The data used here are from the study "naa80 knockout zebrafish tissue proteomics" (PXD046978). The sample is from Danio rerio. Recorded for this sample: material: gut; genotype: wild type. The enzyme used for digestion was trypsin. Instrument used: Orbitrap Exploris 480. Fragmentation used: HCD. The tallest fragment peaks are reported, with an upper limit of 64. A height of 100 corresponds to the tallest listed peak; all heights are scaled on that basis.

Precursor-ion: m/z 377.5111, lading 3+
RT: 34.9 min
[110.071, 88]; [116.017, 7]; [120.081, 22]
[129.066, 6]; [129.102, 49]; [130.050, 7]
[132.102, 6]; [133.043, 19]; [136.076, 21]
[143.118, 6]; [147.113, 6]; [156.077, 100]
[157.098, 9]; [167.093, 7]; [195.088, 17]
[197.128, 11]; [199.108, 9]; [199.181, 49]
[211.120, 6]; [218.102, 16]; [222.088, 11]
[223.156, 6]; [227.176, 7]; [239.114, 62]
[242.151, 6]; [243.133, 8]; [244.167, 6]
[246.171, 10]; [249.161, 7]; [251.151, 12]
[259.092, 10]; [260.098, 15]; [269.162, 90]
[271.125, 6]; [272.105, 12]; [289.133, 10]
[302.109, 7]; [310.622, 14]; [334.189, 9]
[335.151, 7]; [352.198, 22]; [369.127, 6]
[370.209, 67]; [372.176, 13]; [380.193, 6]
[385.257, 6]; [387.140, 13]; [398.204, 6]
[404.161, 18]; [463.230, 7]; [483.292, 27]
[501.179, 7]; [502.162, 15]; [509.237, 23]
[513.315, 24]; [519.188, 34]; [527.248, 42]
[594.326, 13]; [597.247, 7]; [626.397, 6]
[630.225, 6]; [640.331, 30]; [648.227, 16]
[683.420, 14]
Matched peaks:
110.071 immonium H
132.102 y1
133.043 a1
211.120 internal TH-CO
239.114 internal TH
242.151 y4^2
243.133 internal EL
251.151 y2-H2O
260.098 b4^2
269.162 y2
271.125 b2-H2O
272.105 b2-NH3
289.133 b2
352.198 y3-H2O
370.209 y3
404.161 b3
483.292 y4
501.179 b4-H2O
502.162 b4-NH3
519.188 b4
594.326 y5-H2O
630.225 b5-H2O
648.227 b5
Peptide call: C(cam)KDDELTHL
Estimated probability: 99%
Modified residues: carbamidomethylation on C1
Monoisotopic mass: 1129.5074 Da
Cleavages seen: 7 of 8
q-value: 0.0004
Precursor neutral mass: 1129.511 Da
Cleavage: one end was not made by the enzyme
Residues whose order the peaks leave open: C1-K2